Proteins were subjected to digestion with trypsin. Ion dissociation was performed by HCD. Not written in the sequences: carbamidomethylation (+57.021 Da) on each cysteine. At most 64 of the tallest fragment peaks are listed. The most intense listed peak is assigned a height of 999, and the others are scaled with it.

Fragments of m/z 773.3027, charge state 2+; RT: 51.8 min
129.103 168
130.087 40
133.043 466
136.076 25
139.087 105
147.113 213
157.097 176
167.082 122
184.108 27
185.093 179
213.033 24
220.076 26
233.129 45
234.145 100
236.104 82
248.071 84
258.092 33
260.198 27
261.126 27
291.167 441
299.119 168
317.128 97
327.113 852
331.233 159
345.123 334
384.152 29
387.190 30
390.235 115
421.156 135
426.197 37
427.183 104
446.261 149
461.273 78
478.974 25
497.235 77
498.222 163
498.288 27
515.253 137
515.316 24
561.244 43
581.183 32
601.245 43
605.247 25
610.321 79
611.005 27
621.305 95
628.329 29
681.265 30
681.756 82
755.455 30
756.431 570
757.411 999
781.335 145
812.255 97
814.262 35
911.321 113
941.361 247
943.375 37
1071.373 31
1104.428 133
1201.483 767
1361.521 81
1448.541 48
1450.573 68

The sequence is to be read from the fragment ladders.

The precursor is at m/z 773.3027, its charge is 2+, and its neutral mass is 1544.591 Da.

y ions read from the C-terminal end; the starting point is water plus a proton (19.018):
y1 147.113: +128.095 = K
y2 234.145: +87.032 = S
y3 291.167: +57.022 = G
y4 390.235: +99.068 = V
y5 461.273: +71.038 = A
y6 621.305: +160.032 = C(+57.02)
y7 781.335: +160.030 = C(+57.02)
y8 941.361: +160.026 = C(+57.02)
y9 1104.428: +163.067 = Y
y10 1201.483: +97.055 = P
y11 1361.521: +160.038 = C(+57.02)
y12 1448.541: +87.020 = S
What remains between the final y ion and the whole peptide (MH+)? 97.06 = P

The b ladder begins at 1.007 (a proton) and is read from the N-terminus:
b2 185.093: +184.086 = maybe P + S; order not shown
b3 345.123: +160.030 = C(+57.02)

Matched to PSCPYCCCAVGSK, 1544.588 Da calc.

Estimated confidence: 0.99
Marked peaks: 129.103 y1-H2O; 130.087 y1-NH3; 133.043 imm(C(cam)); 136.076 imm(Y); 147.113 y1; 157.097 a2; 167.082 b2-H2O; 185.093 b2; 220.076 int. SC-CO; 233.129 int. PY-CO; 234.145 y2; 248.071 int. SC; 258.092 int. CP; 261.126 int. PY; 291.167 y3; 317.128 a3; 327.113 b3-H2O; 345.123 b3; 390.235 y4; 421.156 int. CPY; 461.273 y5; 581.183 int. CPYC; 601.245 y10++; 621.305 y6; 681.265 y11++; 781.335 y7; 812.255 int. PYCCCA; 941.361 y8; 1104.428 y9; 1201.483 y10; 1361.521 y11; 1448.541 y12